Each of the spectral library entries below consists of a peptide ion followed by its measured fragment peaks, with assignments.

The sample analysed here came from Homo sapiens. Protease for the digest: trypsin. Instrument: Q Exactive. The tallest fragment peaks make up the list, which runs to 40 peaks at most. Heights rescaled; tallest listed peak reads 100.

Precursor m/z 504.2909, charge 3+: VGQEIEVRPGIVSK
147.112 50 y(1)
157.097 27 b(2)
169.060 18
175.119 22
183.112 45
186.087 44 internal GQ
197.128 47
201.123 31
213.086 16
215.138 43 y(4)-17^2
216.133 19 y(2)-18
234.144 75 y(2)
272.171 21
298.102 18
315.129 39 internal GQE
333.213 19 y(3)
340.181 39
428.272 26 y(8)^2
435.232 23
492.793 28 y(9)^2
535.272 17
549.336 34 y(10)^2
581.317 18 b(11)-17^2
582.300 26
600.369 22 y(6)
604.851 18 y(11)-18^2
613.857 44 y(11)^2
634.833 15
669.377 39 y(12)-17^2
679.354 67
697.884 18 y(13)-17^2
706.398 100 y(13)^2
756.473 19 y(7)
779.403 16
780.398 19
855.538 27 y(8)
984.578 44 y(9)
1097.668 29 y(10)
1178.652 18 b(11)
1226.713 27 y(11)
Est. probability: 0.99

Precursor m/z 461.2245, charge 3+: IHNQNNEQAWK
147.112 66 y(1)
159.091 67 imm W
166.060 27
167.055 23
175.119 26
187.143 33
225.042 18
234.123 23
239.094 20
240.096 30
241.092 15
251.150 81 b(2)
252.109 18 internal HN
264.613 14
273.126 20
295.637 14 b(5)-17^2
301.060 16
333.191 86 y(2)
335.631 21
344.144 23
352.659 19 b(6)-17^2
359.027 100
365.191 37 b(3)
382.219 16
391.517 21
404.227 68 y(3)
429.088 52
468.186 15
493.249 25 b(4)
502.934 18
508.605 27
514.277 19 y(4)-18
515.261 39 y(4)-17
532.286 34 y(4)
586.772 21
607.292 28 b(5)
643.317 20 y(5)-18
661.328 28 y(5)
704.307 14 b(6)-17
775.368 15 y(6)
Est. probability: 0.99

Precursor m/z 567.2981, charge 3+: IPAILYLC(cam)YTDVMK
147.112 38 y(1)
169.097 39 internal PA
169.133 21
175.118 40
197.128 27
199.180 28 internal IL-28
200.139 25
201.123 27
227.175 33 internal IL
229.154 22
246.155 45
278.152 51 y(2)
282.180 93 b(3)
367.269 38 a(4)
377.220 24 y(3)
380.143 29 internal YTD
395.263 90 b(4)
480.354 21 a(5)
492.246 29 y(4)
508.347 52 b(5)
530.334 21
540.176 22 internal C(cam)YTD
555.324 20
558.327 92 internal PAILY
574.323 21
593.298 67 y(5)
602.319 21
606.326 25
643.418 26 a(6)
671.410 96 b(6)
673.396 27
703.369 25
756.353 87 y(6)
802.429 100
816.456 28
887.488 31
888.503 25
915.514 34
916.378 57 y(7)
930.515 20
Est. probability: 0.99

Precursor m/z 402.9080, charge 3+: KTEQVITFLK
147.112 57 y(1)
157.133 48
171.137 87
175.090 30
175.118 27
185.128 27
187.144 13
199.180 23
201.123 75
203.085 13
221.128 40
225.042 16
229.117 13
233.164 23
239.095 18
246.180 17
249.122 45
260.196 67 y(2)
261.160 16
288.203 16
300.154 16
344.196 24
376.177 14
376.220 14
393.249 17
407.264 21 y(3)
452.211 13
470.223 27 b(4)-17
480.248 14
487.249 29 b(4)
502.323 23
506.335 15
508.312 83 y(4)
558.324 16 a(5)
569.291 16 b(5)-17
582.270 33
586.318 46 b(5)
601.390 39
621.343 56
692.388 100
Est. probability: 0.99

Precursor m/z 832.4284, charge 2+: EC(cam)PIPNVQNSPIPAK
147.076 8
147.112 6 y(1)
183.149 57 internal PI-28
211.143 7 internal PI
212.102 8 internal PN
244.074 5
262.085 4 a(2)
272.069 10 b(2)-18
278.113 5
290.079 37 b(2)
296.124 6
311.170 6 internal PNV
315.202 31 y(3)
369.121 8 b(3)-18
371.174 4 internal C(cam)PI
387.132 9 b(3)
439.228 4 internal PNVQ
454.212 5
472.219 7 a(4)
500.212 8 b(4)
525.341 6 y(5)
527.318 21
582.821 29 y(11)^2
607.806 3
612.368 4 y(6)
623.276 4
640.300 4 internal PNVQNS
726.420 5
777.440 6
822.515 6
850.444 10
854.477 7 y(8)
855.467 3
953.539 6 y(9)
1060.571 4
1067.584 5 y(10)
1147.590 6
1164.632 100 y(11)
1214.615 4
1374.771 23 y(13)
Est. probability: 0.99

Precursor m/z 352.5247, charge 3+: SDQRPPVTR
147.112 19
157.060 24
173.128 23
175.119 38 y(1)
185.164 36
213.086 12
213.160 11
226.119 11
230.113 19
256.176 23
258.144 20
268.140 11
274.978 23
276.159 16
285.171 10 y(5)^2
288.202 11
308.170 13
319.171 10
363.223 17 y(6)^2
370.255 20
416.223 61
417.231 17
418.249 11 y(7)-18^2
418.740 34 y(7)-17^2
422.182 10
427.252 100 y(7)^2
453.294 13
459.262 18
471.314 12
472.288 18 y(4)
476.258 31 y(8)-17^2
481.287 29
484.766 22 y(8)^2
488.282 18
493.218 98
503.254 11
569.264 13
569.340 29 y(5)
592.287 30
712.325 21
Est. probability: 0.99